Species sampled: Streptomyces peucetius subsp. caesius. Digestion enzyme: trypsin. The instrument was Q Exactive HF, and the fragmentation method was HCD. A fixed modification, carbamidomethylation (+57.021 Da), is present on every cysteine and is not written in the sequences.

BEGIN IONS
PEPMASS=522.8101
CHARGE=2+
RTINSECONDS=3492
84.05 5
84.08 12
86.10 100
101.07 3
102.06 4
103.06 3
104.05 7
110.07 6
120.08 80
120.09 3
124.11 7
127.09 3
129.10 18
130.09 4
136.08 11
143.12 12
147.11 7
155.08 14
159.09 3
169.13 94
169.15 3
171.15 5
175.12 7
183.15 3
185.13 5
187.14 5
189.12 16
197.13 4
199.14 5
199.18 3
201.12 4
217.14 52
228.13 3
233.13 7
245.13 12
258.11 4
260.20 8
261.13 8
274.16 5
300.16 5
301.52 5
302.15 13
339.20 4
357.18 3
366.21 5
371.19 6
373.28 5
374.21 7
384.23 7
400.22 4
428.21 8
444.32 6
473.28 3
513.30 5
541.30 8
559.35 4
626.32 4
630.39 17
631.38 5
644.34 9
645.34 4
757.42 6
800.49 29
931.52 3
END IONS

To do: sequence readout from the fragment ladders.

The precursor, m/z 522.8101 with charge state 2+, has neutral mass 1043.606 Da.

y series | from C-terminus | start H2O + H+ (19.018):
y1 147.11: +128.09 = K
y2 260.20: +113.09 = L/I
y3 373.28: +113.08 = L/I
y4 444.32: +71.04 = A
y5 559.35: +115.03 = D
y6 630.39: +71.04 = A
y8 800.49: +170.10 = a mass that would fit A + V, or G + L/I
y9 931.52: +131.03 = M
Last y -> MH+ (whole peptide): 113.09 = L/I

b series, read from the N-terminus, starting from a proton (1.007):
b2 245.13: +244.12 = a mass that would fit F + P, or L/I + M
b3 302.15: +57.02 = G

Across the two ladders, b 302.15 to the complement of y 630.39: 113.08 = L/I

Peptide: LMGIADALLK | calculated mass: 1043.605 Da. The steps do not tell L from I, so the letters chosen there are not shown by the ladders.

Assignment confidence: almost certain
Ions assigned: 84.08 -> immonium K-NH3 | 86.10 -> immonium L/I | 104.05 -> immonium M | 129.10 -> y1-H2O | 130.09 -> y1-NH3 | 147.11 -> y1 | 217.14 -> a2 | 245.13 -> b2 | 258.11 -> int. ADA | 260.20 -> y2 | 274.16 -> a3 | 300.16 -> int. IAD | 302.15 -> b3 | 357.18 -> int. GIAD | 371.19 -> int. IADA | 373.28 -> y3 | 444.32 -> y4 | 559.35 -> y5 | 630.39 -> y6 | 800.49 -> y8 | 931.52 -> y9